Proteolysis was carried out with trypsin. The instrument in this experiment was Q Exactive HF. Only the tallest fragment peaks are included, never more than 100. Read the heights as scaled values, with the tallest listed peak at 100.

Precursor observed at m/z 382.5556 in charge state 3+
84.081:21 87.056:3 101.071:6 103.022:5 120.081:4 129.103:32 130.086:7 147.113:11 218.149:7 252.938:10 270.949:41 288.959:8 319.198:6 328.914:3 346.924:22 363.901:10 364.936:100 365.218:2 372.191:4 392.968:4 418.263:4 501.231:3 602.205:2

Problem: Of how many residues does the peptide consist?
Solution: The peptide is 11 residues long.

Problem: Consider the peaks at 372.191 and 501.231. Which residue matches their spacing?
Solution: The gap is 129.040, which matches glutamate (E), residue mass 129.043.

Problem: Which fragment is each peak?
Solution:
| m/z | ion |
|---|---|
| 147.113 | y1 |
| 218.149 | y2 |
| 319.198 | y3 |
| 418.263 | y4 |
| 372.191 | b4 |
| 501.231 | b5 |
| 129.103 | y1-18 |
| 130.086 | y1-17 |
| 120.081 | b3-18^2 |
| 101.071 | a2 |
| 84.081 | imm(K-17) |

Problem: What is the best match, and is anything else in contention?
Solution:
1. GAKDEVKVTAK	high, 99%

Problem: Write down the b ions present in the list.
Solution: b4 and b5.